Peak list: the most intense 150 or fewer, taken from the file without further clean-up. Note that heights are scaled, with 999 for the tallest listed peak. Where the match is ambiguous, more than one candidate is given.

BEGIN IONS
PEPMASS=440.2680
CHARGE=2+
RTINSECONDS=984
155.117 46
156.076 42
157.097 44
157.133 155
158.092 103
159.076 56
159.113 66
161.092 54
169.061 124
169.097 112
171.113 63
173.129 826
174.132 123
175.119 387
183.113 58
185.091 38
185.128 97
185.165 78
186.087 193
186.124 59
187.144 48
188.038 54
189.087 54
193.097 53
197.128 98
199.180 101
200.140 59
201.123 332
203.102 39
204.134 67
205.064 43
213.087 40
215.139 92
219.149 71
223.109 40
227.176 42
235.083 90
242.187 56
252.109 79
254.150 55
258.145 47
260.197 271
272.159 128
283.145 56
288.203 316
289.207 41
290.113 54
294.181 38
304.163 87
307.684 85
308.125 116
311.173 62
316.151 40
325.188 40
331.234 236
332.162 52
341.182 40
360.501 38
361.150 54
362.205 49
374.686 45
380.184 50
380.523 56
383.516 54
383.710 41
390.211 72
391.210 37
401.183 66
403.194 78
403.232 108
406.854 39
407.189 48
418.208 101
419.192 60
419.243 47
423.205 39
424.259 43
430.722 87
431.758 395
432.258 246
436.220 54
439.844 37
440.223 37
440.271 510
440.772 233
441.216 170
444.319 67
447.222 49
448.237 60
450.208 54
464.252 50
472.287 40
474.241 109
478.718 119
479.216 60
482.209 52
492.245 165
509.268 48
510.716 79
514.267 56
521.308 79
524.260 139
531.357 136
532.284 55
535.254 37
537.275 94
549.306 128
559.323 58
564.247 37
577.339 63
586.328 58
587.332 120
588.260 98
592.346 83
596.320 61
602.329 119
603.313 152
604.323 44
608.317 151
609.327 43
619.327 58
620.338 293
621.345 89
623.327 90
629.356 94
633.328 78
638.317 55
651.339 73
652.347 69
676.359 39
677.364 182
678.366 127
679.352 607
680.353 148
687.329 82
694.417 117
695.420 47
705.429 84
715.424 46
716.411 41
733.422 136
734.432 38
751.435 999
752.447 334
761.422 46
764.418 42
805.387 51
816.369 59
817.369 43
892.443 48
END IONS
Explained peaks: 169.097 (b2-17), 186.124 (b2), 242.187 (y2-18), 254.150 (int(SIA-18)), 260.197 (y2), 272.159 (int(SIA)), 290.113 (int(GYS-18)), 308.125 (int(GYS)), 331.234 (y3), 332.162 (b3-17), 418.208 (b4-18), 419.192 (b4-17), 431.758 (precursor-17^2+), 432.258 (precursor-17^2+ isotope), 436.220 (b4), 440.271 (precursor^2+), 440.772 (precursor^2+ isotope), 444.319 (y4), 521.308 (a5), 531.357 (y5), 532.284 (b5-17), 549.306 (b5), 592.346 (a6), 602.329 (b6-18), 603.313 (b6-17), 620.338 (b6), 621.345 (b6 isotope), 694.417 (y6), 695.420 (y6 isotope), 705.429 (a7), 715.424 (b7-18), 716.411 (b7-17), 733.422 (b7), 734.432 (b7 isotope), 751.435 (y7)
Match: KGYSIALK
Chance of being right: 99%
Could also be: none close
PTMs: none
Monoisotopic mass: 878.5226 Da
Backbone bonds with an ion: 7 of 7
Protein: Large ribosomal subunit protein bL32c (rpl32, Q3C1N8)
Position in protein: 23-30
Observed mass: 878.521 Da
Order taken from the database: none

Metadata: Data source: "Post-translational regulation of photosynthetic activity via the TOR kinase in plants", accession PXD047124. The specimen is from Nicotiana benthamiana. Experimental condition: material: leaf; treatment: biotin labelling; time: 2 h; extract: streptavidin enrichment of biotinylated proteins. Protein digestion was performed with trypsin. Tandem mass spectra were obtained on Q Exactive by means of HCD fragmentation.